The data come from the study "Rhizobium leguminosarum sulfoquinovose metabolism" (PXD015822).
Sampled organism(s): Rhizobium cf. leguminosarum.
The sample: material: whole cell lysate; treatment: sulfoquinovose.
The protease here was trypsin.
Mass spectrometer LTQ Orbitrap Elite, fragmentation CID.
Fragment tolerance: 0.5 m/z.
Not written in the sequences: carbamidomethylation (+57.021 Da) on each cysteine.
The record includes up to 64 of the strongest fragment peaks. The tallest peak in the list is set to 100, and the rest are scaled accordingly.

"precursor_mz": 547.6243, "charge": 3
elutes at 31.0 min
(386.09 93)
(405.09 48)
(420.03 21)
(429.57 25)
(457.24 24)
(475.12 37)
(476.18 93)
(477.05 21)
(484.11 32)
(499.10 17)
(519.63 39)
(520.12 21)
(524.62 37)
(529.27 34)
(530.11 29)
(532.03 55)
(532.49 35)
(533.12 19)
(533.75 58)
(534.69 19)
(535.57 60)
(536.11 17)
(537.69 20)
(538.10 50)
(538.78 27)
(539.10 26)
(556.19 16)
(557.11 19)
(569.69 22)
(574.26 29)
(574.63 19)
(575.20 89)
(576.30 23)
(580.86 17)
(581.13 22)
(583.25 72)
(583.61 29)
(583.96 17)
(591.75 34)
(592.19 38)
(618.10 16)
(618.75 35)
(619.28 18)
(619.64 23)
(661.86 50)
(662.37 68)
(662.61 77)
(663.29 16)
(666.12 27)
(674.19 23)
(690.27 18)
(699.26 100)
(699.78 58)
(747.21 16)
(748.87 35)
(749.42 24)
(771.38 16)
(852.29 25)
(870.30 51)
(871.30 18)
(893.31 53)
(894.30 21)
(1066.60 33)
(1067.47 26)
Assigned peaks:
405.09: y(3)
429.57: y(8)^2+
476.18: y(4)
477.05: y(4) iso1
484.11: b(10)^2+
533.75: b(11)^2+
557.11: y(5)-H2O
574.26: b(12)-H2O^2+
575.20: y(5)
576.30: y(5) iso1
583.25: b(12)^2+
592.19: y(11)^2+
618.75: b(13)^2+
674.19: y(6)
699.26: y(13)^2+
748.87: y(14)^2+
771.38: y(7)
870.30: b(9)
871.30: b(9) iso1
1066.60: b(11)
1067.47: b(11) iso1
Suggested sequence: SGVTIHTSSPVVATER
Certainty: 99%
Mods: none; Molecular formula: C69H117N21O25; Calculated monoisotopic mass: 1639.8529 Da; Precursor error: -1.1 ppm; Cleavages seen: 9 of 15; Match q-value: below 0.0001; Measured neutral mass: 1639.851 Da